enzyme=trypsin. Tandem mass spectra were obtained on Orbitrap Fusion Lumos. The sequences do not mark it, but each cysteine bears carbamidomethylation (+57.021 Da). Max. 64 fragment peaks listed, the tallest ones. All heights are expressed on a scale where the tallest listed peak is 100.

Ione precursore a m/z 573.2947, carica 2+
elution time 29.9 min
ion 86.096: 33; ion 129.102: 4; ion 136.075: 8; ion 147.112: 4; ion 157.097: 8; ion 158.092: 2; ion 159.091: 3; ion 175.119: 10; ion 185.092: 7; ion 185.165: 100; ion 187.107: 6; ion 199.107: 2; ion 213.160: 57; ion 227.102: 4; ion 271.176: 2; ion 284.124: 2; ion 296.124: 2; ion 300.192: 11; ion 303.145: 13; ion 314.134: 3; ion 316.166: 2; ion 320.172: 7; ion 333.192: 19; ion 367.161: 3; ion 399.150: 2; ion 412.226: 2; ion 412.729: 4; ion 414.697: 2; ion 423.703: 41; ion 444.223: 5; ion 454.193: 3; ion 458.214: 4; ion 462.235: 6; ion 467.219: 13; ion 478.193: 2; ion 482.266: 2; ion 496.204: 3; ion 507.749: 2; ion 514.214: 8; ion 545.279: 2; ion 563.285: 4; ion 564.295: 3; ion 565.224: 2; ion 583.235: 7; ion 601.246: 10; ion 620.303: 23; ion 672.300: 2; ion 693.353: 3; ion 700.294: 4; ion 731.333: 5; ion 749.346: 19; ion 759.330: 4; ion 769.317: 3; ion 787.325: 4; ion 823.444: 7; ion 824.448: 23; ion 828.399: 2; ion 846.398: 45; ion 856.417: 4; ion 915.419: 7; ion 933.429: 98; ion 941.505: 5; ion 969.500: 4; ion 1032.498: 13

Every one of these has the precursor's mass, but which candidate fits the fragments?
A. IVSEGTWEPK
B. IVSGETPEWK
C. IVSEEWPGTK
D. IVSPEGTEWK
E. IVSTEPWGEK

Best fit: D
Per candidate, the matched b and y ions number 8 for A, 10 for B, 8 for C, 13 for D and 8 for E.

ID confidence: 99%
Fragment matches: 147.112 [y1], 333.192 [y2], 462.235 [y3], 563.285 [y4], 620.303 [y5], 749.346 [y6], 846.398 [y7], 423.703 [y7 2+], 933.429 [y8], 467.219 [y8 2+], 1032.498 [y9], 213.160 [b2], 300.192 [b3], 129.102 [y1-H2O], 316.166 [y2-NH3], 444.223 [y3-H2O], 731.333 [y6-H2O], 414.697 [y7-H2O 2+], 915.419 [y8-H2O], 458.214 [y8-H2O 2+], 507.749 [y9-H2O 2+], 185.165 [a2], 564.295 [parent-H2O 2+], 157.097 [internal SP-CO], 185.092 [internal SP], 187.107 [internal VS], 199.107 [internal PE-CO], 227.102 [internal PE], 284.124 [internal PEG], 296.124 [internal SPE-H2O], 314.134 [internal SPE], 514.214 [internal PEGTE], 700.294 [internal PEGTEW], 86.096 [imm(L/I)], 159.091 [imm(W)]